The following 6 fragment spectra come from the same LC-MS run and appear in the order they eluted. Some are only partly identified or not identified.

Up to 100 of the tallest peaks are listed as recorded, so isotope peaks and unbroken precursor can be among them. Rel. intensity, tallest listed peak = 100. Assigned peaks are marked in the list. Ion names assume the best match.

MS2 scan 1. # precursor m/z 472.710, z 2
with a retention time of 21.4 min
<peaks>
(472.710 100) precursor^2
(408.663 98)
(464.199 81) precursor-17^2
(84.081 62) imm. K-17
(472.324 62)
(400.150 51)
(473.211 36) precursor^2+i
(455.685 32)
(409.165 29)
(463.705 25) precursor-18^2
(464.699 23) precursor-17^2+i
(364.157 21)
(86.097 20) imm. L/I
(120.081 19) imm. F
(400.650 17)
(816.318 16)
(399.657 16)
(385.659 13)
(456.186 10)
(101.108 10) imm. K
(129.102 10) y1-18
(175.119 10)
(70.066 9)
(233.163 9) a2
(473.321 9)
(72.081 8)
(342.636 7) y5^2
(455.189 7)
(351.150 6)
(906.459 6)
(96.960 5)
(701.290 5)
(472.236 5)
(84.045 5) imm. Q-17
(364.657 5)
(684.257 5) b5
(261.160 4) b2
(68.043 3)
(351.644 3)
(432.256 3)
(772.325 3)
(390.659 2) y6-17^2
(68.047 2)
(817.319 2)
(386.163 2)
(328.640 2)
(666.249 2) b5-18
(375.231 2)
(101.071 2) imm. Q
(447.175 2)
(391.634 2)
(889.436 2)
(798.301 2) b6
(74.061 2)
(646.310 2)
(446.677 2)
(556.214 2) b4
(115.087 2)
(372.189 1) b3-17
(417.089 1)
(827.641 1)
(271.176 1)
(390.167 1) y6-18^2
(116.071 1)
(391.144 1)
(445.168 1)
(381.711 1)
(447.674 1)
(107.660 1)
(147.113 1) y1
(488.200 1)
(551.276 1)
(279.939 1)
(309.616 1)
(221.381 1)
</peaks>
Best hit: FLQEQNK and a calcium ion in place of two protons (+37.947 Da), position not fixed by the fragments (0.25)

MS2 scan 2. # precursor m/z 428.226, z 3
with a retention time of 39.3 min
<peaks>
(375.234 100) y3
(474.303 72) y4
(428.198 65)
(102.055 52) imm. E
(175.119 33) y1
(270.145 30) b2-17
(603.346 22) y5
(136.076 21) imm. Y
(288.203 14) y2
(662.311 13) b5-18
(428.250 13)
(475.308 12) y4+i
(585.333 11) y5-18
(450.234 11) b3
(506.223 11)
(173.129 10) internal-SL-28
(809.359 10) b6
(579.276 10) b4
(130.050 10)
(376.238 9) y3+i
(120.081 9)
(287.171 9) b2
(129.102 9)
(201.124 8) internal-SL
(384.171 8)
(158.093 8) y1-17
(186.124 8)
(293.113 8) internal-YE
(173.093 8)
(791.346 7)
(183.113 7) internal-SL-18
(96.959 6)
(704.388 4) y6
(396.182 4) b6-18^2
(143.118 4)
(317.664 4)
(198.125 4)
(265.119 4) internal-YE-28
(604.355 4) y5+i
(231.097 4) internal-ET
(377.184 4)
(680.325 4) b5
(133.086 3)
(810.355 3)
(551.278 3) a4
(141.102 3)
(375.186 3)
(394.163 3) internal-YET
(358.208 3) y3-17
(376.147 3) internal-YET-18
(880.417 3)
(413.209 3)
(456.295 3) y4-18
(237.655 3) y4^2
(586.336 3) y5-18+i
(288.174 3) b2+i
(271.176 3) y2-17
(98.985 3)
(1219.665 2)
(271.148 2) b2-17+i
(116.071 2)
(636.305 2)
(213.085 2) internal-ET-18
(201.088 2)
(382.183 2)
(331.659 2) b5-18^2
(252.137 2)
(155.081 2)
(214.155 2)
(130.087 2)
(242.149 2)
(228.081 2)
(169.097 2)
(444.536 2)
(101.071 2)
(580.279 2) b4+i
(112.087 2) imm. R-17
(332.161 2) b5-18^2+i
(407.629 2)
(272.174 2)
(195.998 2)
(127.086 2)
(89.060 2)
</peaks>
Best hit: (cam)-TKYETEVSLR (0.65); alternatively TK(cam)YETEVSLR (0.10)
These differ only in where the modification sits.

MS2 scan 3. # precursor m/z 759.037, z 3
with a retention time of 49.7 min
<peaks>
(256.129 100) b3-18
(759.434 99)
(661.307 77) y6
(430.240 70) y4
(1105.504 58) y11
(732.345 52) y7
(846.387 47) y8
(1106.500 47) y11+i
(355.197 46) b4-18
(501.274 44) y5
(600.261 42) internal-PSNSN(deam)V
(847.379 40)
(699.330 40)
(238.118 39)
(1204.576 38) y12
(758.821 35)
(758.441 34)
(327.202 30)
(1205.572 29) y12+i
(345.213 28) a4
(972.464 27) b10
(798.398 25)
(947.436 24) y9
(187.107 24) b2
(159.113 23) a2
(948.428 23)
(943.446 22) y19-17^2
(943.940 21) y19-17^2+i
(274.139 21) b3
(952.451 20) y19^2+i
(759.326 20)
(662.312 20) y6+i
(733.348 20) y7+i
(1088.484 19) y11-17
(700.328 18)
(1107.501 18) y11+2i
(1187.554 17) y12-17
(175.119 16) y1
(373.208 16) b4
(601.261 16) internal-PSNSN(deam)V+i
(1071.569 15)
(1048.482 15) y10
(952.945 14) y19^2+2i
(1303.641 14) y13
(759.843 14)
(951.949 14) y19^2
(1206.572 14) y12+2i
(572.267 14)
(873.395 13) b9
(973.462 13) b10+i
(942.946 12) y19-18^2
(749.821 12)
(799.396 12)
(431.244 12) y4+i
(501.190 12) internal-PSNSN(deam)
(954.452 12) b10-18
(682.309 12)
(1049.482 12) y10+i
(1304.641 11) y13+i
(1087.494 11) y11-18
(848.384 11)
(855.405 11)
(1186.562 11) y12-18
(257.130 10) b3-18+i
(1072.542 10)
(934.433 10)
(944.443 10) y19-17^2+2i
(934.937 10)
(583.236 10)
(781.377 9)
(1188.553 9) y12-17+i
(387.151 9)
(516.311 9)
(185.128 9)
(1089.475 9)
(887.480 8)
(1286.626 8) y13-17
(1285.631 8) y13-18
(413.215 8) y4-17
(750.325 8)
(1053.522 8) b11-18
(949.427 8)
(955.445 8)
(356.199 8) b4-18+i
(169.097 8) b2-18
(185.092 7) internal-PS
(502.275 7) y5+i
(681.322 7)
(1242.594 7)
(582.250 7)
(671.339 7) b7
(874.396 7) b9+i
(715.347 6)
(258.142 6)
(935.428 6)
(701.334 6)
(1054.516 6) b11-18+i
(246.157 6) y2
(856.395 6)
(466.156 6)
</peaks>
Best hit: VSSVPSNSN(deam)VVVGTTNAC(cam)APSAR (0.70); alternatively VSSVPSN(deam)SNVVVGTTNAC(cam)APSAR (0.30)
These differ only in where the modification sits.

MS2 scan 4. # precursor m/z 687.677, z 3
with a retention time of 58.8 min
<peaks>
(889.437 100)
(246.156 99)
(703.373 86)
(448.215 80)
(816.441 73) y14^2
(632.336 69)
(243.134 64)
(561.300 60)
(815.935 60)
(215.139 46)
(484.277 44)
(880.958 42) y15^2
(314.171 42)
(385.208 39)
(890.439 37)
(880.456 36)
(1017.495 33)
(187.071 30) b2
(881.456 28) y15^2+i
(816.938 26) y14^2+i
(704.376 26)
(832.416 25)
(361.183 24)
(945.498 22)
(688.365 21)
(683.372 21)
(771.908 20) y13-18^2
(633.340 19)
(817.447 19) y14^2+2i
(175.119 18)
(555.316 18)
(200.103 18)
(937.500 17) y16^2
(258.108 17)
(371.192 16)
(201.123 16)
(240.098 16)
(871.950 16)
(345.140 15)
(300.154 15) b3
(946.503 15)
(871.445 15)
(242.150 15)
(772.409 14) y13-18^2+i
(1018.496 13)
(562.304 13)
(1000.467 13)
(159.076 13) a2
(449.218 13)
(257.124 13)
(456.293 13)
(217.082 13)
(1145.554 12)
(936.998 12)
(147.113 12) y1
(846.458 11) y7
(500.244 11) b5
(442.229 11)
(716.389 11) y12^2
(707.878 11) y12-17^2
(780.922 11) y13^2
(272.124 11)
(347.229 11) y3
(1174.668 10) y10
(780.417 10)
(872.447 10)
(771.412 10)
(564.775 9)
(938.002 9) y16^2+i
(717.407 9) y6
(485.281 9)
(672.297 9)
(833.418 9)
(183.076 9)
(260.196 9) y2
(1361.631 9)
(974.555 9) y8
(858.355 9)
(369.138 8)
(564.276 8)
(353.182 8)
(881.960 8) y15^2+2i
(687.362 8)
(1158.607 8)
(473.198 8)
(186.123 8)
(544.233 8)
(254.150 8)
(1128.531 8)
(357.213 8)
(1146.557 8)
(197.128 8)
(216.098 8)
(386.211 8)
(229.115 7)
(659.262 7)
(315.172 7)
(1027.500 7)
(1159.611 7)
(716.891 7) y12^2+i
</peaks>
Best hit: ADLEAQ(deam)QESLKEEQLSLK at M+1 (0.75); alternatively ADLEAQQ(deam)ESLKEEQLSLK at M+1 (0.15)

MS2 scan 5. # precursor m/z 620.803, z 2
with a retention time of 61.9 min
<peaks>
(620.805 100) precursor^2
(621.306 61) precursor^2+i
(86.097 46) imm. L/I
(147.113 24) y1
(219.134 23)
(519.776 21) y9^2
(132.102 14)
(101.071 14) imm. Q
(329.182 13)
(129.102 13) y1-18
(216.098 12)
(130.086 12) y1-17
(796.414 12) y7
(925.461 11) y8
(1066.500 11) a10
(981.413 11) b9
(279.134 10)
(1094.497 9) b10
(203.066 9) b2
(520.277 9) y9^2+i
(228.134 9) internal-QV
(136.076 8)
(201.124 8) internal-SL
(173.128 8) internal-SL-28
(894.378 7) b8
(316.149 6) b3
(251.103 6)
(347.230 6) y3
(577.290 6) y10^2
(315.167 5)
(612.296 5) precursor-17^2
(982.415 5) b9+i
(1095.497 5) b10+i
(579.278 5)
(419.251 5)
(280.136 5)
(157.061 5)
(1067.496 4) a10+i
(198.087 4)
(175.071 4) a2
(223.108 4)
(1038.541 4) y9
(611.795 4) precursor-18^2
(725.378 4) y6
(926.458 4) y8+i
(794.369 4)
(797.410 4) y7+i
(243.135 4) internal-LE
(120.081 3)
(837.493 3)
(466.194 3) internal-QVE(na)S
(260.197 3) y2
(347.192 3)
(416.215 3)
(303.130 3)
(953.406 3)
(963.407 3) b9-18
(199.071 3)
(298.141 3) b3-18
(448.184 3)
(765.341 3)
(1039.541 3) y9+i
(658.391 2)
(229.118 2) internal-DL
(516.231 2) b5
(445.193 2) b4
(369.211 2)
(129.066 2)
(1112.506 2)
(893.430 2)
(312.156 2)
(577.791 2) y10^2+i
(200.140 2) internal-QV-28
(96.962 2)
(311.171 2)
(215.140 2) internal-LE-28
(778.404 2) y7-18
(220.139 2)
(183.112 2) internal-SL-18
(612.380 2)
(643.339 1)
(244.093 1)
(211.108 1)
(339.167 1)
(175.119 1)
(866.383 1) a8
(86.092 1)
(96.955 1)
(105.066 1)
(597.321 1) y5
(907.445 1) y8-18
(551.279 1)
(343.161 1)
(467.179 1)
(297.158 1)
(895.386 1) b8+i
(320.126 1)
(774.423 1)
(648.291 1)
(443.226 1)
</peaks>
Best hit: SDLEAQVESLK with a sodium ion in place of a proton (+21.982 Da); the site is not settled (0.90)

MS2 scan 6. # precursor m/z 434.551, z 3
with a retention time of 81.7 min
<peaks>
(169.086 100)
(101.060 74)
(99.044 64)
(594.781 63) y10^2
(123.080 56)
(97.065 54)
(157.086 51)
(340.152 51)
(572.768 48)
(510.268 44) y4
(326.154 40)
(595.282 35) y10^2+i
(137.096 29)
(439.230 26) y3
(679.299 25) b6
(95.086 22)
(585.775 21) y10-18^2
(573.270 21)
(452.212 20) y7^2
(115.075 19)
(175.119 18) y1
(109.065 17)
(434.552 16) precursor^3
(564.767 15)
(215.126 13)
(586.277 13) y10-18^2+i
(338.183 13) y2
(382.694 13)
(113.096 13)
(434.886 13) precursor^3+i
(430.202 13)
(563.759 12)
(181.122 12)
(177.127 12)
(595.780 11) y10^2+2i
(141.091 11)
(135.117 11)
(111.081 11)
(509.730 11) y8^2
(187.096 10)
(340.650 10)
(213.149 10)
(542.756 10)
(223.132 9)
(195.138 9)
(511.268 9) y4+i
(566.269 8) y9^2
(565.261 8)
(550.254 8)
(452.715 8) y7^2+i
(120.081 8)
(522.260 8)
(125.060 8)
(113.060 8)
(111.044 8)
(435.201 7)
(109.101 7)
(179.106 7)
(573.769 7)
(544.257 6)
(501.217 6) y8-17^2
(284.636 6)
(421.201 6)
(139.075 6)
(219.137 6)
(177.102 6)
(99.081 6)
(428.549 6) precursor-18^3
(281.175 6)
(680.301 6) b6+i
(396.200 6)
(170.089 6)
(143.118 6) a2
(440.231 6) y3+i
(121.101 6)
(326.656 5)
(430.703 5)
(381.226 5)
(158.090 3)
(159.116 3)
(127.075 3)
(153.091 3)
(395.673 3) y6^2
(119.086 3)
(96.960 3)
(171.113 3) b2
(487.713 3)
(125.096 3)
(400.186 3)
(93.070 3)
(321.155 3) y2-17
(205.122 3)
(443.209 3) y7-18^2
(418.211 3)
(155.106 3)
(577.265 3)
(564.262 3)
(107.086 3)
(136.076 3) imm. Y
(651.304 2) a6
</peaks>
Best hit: LGLDIEIATYR, carrying a calcium ion in place of two protons (+37.947 Da) at an undetermined site (0.90)

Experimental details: Sample: Homo sapiens. Peptides were produced with trypsin as the protease. Precursors were fragmented using HCD; instrument: Q Exactive.